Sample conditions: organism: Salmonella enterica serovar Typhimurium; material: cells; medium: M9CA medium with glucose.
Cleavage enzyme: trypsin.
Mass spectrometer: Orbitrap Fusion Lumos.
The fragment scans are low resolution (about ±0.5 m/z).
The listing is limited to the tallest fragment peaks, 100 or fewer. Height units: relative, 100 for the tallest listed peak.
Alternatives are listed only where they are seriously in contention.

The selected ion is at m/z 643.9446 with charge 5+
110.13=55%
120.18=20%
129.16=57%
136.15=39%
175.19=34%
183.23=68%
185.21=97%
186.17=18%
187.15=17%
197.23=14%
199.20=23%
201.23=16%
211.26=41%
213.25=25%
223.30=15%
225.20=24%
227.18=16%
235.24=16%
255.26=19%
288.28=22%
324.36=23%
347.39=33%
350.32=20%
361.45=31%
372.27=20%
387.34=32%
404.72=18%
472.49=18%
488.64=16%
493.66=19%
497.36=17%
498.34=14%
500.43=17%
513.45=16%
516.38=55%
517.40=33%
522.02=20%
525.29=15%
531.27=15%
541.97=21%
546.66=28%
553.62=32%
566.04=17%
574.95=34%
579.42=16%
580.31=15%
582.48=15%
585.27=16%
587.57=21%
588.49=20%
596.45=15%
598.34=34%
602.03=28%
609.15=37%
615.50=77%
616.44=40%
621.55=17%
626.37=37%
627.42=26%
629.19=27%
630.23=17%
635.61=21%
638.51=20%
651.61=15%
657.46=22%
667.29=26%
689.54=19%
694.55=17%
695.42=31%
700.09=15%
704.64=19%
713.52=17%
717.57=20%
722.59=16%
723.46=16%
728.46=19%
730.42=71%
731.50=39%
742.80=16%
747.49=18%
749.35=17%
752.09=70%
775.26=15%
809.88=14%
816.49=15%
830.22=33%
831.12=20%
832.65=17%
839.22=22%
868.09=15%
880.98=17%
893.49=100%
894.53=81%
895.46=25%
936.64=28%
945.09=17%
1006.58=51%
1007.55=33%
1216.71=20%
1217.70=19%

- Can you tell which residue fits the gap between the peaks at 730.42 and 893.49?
  Between the peaks lies a gap of 163.07, matching tyrosine (Y), for which the residue mass is 163.06.

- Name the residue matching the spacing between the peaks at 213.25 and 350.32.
  The difference is 137.07, which corresponds to histidine (H), residue mass 137.06.

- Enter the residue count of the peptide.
  Its length is 27 residues.

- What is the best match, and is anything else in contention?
  LVHSFHSYFLRPGDSQKPIIYDVEVLR (confidence 99%)

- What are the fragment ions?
  110.13 is imm H, 120.18 is imm F, 136.15 is imm Y, 175.19 is y1, 185.21 is a2, 213.25 is b2, 288.28 is y2, 350.32 is b3, 361.45 is b6++, 387.34 is y3, 404.72 is b7++, 516.38 is y4, 609.15 is y10++, 615.50 is y5, 616.44 is y5 iso1, 730.42 is y6, 731.50 is y6 iso1, 893.49 is y7, 936.64 is b16++, 1006.58 is y8, 1007.55 is y8 iso1, 1216.71 is y10, 1217.70 is y10 iso1